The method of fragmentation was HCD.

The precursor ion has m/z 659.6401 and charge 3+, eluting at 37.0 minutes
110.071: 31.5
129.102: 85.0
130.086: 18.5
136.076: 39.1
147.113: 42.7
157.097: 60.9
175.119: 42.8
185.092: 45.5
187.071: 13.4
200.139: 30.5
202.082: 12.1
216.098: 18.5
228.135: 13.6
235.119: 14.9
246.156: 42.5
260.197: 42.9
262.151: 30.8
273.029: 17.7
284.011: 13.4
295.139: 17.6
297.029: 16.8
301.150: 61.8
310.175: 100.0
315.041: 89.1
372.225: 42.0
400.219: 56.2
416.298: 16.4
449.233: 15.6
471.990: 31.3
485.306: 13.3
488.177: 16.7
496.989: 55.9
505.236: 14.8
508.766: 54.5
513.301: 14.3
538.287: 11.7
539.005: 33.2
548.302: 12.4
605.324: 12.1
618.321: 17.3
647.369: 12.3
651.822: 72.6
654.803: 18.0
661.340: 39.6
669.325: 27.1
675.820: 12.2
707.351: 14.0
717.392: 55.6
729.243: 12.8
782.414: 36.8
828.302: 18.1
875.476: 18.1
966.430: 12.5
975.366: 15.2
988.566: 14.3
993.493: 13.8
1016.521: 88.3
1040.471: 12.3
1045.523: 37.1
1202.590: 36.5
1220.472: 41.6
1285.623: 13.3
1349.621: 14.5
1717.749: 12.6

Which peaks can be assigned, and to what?
m/z 147.113: y1 +K
m/z 310.175: y2 +Y
m/z 538.287: y4 +VE
m/z 669.325: y5 +M
m/z 782.414: y6 +L
m/z 1016.521: y8 +PH
m/z 508.766: y8^2
m/z 1202.590: y10 +GE
m/z 1349.621: y11 +M[+15.9949]
m/z 185.092: b2 +PS
m/z 654.803: b12^2
m/z 129.102: y1-H2O
m/z 130.086: y1-NH3
m/z 1285.623: y11-CH4SO
m/z 295.139: b3-H2O
m/z 157.097: a2
m/z 707.351: PHLMVE internal
m/z 110.071: immonium H
m/z 136.076: immonium Y

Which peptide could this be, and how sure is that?
PSQSEVM[+15.9949]GEPHLMVEYK (99%)

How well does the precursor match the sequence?
Theoretical m/z 659.6413; mass error -1.8 ppm.

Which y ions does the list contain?
y1, y2, y4, y5, y6, y8, y10 and y11.

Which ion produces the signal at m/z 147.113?
You are looking at y1 at m/z 147.113, which corresponds to the last residue (K), charge 1+.

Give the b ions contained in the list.
b2 and b12.